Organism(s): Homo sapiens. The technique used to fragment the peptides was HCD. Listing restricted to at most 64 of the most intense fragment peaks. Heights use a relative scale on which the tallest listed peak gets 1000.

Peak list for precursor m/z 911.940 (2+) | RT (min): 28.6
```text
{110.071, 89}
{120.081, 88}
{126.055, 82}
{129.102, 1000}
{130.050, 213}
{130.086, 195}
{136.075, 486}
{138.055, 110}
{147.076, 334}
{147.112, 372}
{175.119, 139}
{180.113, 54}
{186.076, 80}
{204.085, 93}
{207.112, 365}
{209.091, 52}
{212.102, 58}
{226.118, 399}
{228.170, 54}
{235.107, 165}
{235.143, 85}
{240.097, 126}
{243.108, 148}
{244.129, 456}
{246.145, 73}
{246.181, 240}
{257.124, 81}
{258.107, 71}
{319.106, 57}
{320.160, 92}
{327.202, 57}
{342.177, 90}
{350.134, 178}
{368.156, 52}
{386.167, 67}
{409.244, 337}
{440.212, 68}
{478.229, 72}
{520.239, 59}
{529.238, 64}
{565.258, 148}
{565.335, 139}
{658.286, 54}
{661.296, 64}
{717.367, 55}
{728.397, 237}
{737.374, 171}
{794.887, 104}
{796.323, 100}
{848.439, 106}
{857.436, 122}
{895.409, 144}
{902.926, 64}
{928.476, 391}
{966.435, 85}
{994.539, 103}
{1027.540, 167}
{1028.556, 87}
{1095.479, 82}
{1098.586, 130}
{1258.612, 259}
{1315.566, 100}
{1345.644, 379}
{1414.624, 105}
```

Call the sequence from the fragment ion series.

The precursor at m/z 911.940, charge 2+, has a neutral mass of 1821.865 Da.

y-ion series, C-terminus onward, starting at 19.018 (water plus a proton):
y1 147.112: +128.094 = K
y2 246.181: +99.069 = V
y3 409.244: +163.063 = Y
y? 565.335: +156.091 = maybe R, or G + V; order not shown
y? 728.397: +163.062 = Y
y? 857.436: +129.039 = E
y? 928.476: +71.040 = A
y? 1027.540: +99.064 = V
y? 1098.586: +71.046 = A
y? 1258.612: +160.026 = C(+57.02)
y? 1345.644: +87.032 = S
Subtract the last y ion from the whole peptide (MH+): 477.23 = a stretch that the mass alone does not identify

Start at 1.007 (a proton) and follow the b series from the N-terminus:
b2 235.107: +234.100 = maybe A + Y, or F + S, or H + P; order not shown
b3 350.134: +115.027 = D
b4 478.229: +128.095 = K
b5 565.258: +87.029 = S
b7 796.323: +231.065 = maybe A + C(+57.02); order not shown
b9 966.435: +170.112 = maybe A + V, or G + L/I; order not shown
b10 1095.479: +129.044 = E
b12 1315.566: +220.087 = maybe G + Y; order not shown
b13 1414.624: +99.058 = V
Delta mass, final b ion to full peptide (MH+ minus water): 390.24 = a stretch that the mass alone does not identify

Given the precursor mass, the b ion at 1315.566 and the y ion at 565.335 break bonds that are 57.02 apart: G

That gives <234.100>DKSC[+57.0215]AVAEYGVYVK; these steps do not settle the rest.

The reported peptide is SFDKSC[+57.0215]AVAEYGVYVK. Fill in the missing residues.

SF accounts for the 234.100 gap (calc. 234.100).
Whole peptide: calculated 1821.861 Da, measured 1821.865.

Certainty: confident
Ion assignments:
- 120.081: F immonium
- 129.102: y1-H2O
- 130.086: y1-NH3
- 136.075: Y immonium
- 147.112: y1
- 207.112: a2
- 228.170: y2-H2O
- 235.107: b2
- 244.129: int. DK
- 246.181: y2
- 319.106: int. SC[+57.0215]A
- 320.160: int. YGV
- 350.134: b3
- 409.244: y3
- 478.229: b4
- 565.258: b5
- 565.335: y5
- 658.286: b12^2+
- 728.397: y6
- 737.374: y13^2+
- 794.887: y14^2+
- 796.323: b7
- 857.436: y7
- 902.926: precursor-H2O^2+
- 928.476: y8
- 966.435: b9
- 1027.540: y9
- 1095.479: b10
- 1098.586: y10
- 1258.612: y11
- 1315.566: b12
- 1345.644: y12
- 1414.624: b13